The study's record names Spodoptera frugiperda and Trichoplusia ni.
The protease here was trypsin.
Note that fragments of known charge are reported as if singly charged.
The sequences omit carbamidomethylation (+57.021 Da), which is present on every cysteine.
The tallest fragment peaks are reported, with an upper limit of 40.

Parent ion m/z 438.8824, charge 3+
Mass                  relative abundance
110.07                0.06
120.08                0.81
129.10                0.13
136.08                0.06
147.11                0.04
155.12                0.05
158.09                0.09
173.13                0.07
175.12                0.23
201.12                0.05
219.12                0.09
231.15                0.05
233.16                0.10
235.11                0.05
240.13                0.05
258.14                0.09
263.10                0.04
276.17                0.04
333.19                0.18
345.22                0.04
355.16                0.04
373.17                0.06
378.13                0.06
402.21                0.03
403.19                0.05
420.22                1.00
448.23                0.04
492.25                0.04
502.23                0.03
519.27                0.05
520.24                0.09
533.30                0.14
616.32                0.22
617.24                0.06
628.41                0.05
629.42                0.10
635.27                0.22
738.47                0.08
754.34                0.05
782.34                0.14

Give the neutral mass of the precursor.
Neutral mass: 1313.625 Da; formula: (m/z − 1.00728) × 3.

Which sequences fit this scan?
KEDFDFISGTR
Reliability: very strong, 99%

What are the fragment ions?
F immonium (120.08), y1-NH3 (158.09), int. IS-CO (173.13), y1 (175.12), int. IS (201.12), int. DF-CO (235.11), b2-H2O (240.13), int. DF (263.10), y2 (276.17), y3 (333.19), b3-H2O (355.16), b3 (373.17), int. DFD (378.13), y4-H2O (402.21), y4-NH3 (403.19), y4 (420.22), b4-H2O (502.23), b4 (520.24), y5 (533.30), b5 (635.27), a6 (754.34), b6 (782.34)

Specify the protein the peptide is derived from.
Bifunctional 3'-phosphoadenosine 5'-phosphosulfate synthase isoform X1 (LOC118282358, A0A9R0DL78, Spodoptera frugiperda), residues 592 to 602 (other genes whose proteins hold it: 2).

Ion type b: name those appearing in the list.
b3, b4, b5 and b6.

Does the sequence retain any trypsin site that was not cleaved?
Yes, 1; the enzyme did not cut after K1.